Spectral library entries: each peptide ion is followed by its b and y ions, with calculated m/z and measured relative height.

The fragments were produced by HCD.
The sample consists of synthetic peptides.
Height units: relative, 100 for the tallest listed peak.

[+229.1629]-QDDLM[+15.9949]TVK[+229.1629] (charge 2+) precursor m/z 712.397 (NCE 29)
358.229 (I=30) (b1+)
376.276 (I=58) (y1+)
473.256 (I=56) (b2+)
475.344 (I=11) (y2+)
576.392 (I=11) (y3+)
588.283 (I=100) (b3+)
701.367 (I=22) (b4+)
836.511 (I=53) (y5+)
848.402 (I=10) (b5+)
949.450 (I=7) (b6+)
951.538 (I=30) (y6+)
1048.518 (I=13) (b7+)
1066.565 (I=23) (y7+)

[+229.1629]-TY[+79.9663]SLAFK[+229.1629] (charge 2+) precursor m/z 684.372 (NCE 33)
331.218 (I=40) (b1+)
376.276 (I=100) (y1+)
523.344 (I=65) (y2+)
574.248 (I=13) (b2+)
594.381 (I=52) (y3+)
661.280 (I=14) (b3+)
707.465 (I=17) (y4+)
774.364 (I=26) (b4+)
794.497 (I=15) (y5+)
845.401 (I=32) (b5+)
992.469 (I=21) (b6+)
1037.527 (I=13) (y6+)

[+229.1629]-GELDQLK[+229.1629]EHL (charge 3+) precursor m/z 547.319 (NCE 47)
132.102 (I=2) (y1+)
269.161 (I=42) (y2+)
287.192 (I=18) (b1+)
378.234 (I=1) (y4++)
398.203 (I=4) (y3+)
416.234 (I=96) (b2+)
529.318 (I=38) (b3+)
621.877 (I=15) (b7++)
644.345 (I=100) (b4+)
686.398 (I=4) (b8++)
772.404 (I=28) (b5+)
868.545 (I=1) (y5+)
885.488 (I=8) (b6+)

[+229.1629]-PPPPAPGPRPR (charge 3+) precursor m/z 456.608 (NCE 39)
175.119 (I=97) (y1+)
263.166 (I=10) (y4++)
272.172 (I=19) (y2+)
291.677 (I=4) (y5++)
327.223 (I=100) (b1+)
340.204 (I=82) (y6++)
375.722 (I=4) (y7++)
424.248 (I=21) (y8++)
472.775 (I=68) (y9++)
521.301 (I=70) (y10++)
525.326 (I=6) (y4+)
597.353 (I=10) (b10++)
679.400 (I=71) (y6+)
689.418 (I=33) (b5+)
750.437 (I=12) (y7+)
847.490 (I=26) (y8+)
944.542 (I=25) (y9+)
1041.595 (I=41) (y10+)

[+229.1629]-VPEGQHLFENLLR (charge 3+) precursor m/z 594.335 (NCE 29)
175.119 (I=10) (y1+)
288.203 (I=3) (y2+)
329.239 (I=12) (b1+)
401.287 (I=2) (y3+)
439.240 (I=100) (b6++)
495.782 (I=46) (b7++)
515.330 (I=9) (y4+)
521.296 (I=37) (y8++)
555.334 (I=21) (b3+)
569.316 (I=13) (b8++)
585.325 (I=2) (y9++)
612.355 (I=8) (b4+)
613.836 (I=17) (y10++)
633.838 (I=10) (b9++)
644.373 (I=21) (y5+)
690.859 (I=14) (b10++)
726.883 (I=17) (y12++)
740.414 (I=64) (b5+)
747.401 (I=13) (b11++)
791.441 (I=84) (y6+)
803.943 (I=4) (b12++)
877.473 (I=5) (b6+)
904.525 (I=48) (y7+)
1041.584 (I=8) (y8+)

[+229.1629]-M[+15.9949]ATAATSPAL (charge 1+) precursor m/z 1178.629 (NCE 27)
300.192 (I=7) (y3+)
377.206 (I=9) (b1+)
448.243 (I=9) (b2+)
549.290 (I=16) (b3+)
620.328 (I=24) (b4+)
691.365 (I=39) (b5+)
792.412 (I=53) (b6+)
879.444 (I=100) (b7+)
1047.534 (I=15) (b9+)

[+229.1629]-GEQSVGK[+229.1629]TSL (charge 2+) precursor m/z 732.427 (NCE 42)
219.134 (I=3) (y2+)
287.192 (I=39) (b1+)
416.234 (I=90) (b2+)
544.293 (I=71) (b3+)
572.840 (I=37) (b7++)
623.364 (I=20) (b8++)
631.325 (I=100) (b4+)
666.880 (I=15) (b9++)
677.440 (I=18) (y4+)
730.393 (I=53) (b5+)
734.461 (I=77) (y5+)
787.415 (I=36) (b6+)
833.529 (I=21) (y6+)
920.561 (I=26) (y7+)
1048.620 (I=13) (y8+)
1177.663 (I=10) (y9+)